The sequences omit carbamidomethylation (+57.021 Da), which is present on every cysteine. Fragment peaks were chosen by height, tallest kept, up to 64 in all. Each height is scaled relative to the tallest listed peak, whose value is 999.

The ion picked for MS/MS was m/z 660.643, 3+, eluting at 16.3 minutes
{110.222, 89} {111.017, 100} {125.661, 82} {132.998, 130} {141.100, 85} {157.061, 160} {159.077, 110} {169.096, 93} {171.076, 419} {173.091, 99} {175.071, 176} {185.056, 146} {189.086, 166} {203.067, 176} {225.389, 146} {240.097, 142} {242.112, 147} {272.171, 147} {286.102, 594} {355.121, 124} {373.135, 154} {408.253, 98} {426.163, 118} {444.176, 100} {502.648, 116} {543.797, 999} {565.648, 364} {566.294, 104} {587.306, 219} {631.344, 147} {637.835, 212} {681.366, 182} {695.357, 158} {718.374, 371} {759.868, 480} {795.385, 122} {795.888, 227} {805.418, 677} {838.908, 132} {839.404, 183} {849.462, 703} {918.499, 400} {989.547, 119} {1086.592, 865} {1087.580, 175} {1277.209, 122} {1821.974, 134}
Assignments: 272.171 is y_2 +PR; 631.344 is y_6; 718.374 is y_7 +S; 805.418 is y_8 +S; 918.499 is y_9 +L; 989.547 is y_10 +A; 1086.592 is y_11 +P; 543.797 is y_11^2; 587.306 is y_12^2 +S; 637.835 is y_13^2 +T; 695.357 is y_14^2 +D; 759.868 is y_15^2 +E; 795.385 is y_16^2 +A; 838.908 is y_17^2 +S; 203.067 is b_2 +DS; 185.056 is b_2-H2O; 286.102 is b_3-H2O; 373.135 is b_4-H2O; 444.176 is b_5-H2O; 175.071 is a_2; 159.077 is int. SA; 169.096 is int. PA; 171.076 is int. ST-H2O; 189.086 is int. ST; 795.888 is y_16^2 M+1; 839.404 is y_17^2 M+1
Sequence: DSTSAEDTSPALSSGSSKPR, 0.99
Modifications: none
Formula: C78H130N24O36
Calculated monoisotopic mass: 1978.9080 Da
Share of listed intensity explained: 69%
Source protein: CMRF35-like molecule 9 (CD300LG, Q6UXG3)
Protein positions: 221-240
Measured neutral mass: 1978.907 Da

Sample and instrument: Taxonomy: Homo sapiens. The sample: material: urine; clinical group: healthy; extract: protein fraction (ultrafiltration retentate, digested); fraction: fraction 3-5; method: LC-MS/MS, Q Exactive. For these spectra the fragmentation method was HCD.